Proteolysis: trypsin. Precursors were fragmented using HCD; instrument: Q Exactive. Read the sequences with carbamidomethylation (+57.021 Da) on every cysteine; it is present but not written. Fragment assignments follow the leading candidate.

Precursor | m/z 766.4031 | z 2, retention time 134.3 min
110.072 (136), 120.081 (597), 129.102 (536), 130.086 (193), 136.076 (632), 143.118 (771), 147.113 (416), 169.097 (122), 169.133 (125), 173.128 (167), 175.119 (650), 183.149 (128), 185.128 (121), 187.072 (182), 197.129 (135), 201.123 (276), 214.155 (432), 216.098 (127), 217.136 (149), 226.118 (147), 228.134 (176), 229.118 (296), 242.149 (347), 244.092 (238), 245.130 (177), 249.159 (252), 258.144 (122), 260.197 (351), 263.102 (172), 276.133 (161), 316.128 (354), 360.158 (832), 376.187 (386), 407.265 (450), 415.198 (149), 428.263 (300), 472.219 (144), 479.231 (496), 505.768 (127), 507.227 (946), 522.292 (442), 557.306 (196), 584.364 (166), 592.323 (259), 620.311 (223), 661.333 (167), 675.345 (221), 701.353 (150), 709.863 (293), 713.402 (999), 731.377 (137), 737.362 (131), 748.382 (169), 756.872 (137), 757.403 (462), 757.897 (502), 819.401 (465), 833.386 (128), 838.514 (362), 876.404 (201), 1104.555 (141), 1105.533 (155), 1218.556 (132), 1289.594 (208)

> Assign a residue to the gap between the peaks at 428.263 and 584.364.
Between the peaks lies a gap of 156.101, matching arginine (R), for which the residue mass is 156.101.

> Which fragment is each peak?
175.119 = y1 | 428.263 = y4 | 584.364 = y5 | 713.402 = y6 | 661.333 = y11^2 | 709.863 = y12^2 | 557.306 = b5 | 819.401 = b7 | 1104.555 = b9 | 1105.533 = y9-NH3 | 701.353 = y12-NH3^2 | 183.149 = a2 | 757.403 = precursor-H2O^2 | 757.897 = precursor-NH3^2 | 120.081 = imm. F

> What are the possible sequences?
LPQAFFDERPVGR
Certainty: 99%

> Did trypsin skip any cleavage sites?
No site was missed.

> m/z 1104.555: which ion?
Ion: b9. m/z: 1104.555. Corresponds to the first 9 residues (LPQAFFDER), charge 1+.

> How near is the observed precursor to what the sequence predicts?
Computed m/z 766.4044, giving -1.7 ppm error.

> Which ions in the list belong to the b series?
b5, b7 and b9.